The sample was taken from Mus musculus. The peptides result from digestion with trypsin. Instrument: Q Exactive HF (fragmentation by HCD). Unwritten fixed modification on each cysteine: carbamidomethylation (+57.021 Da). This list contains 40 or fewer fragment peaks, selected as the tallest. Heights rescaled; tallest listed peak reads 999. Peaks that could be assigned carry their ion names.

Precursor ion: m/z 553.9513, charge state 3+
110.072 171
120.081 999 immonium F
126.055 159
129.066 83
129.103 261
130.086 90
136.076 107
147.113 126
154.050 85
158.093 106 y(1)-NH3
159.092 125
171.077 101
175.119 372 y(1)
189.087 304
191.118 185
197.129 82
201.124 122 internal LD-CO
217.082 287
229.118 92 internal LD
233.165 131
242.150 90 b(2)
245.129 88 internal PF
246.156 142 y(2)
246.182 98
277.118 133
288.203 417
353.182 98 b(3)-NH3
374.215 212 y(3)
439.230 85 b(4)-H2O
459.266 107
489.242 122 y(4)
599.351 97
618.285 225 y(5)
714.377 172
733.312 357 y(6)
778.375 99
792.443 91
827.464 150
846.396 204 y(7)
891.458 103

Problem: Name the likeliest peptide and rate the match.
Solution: QLQSPFILDEDQAR
Probability correct: 99%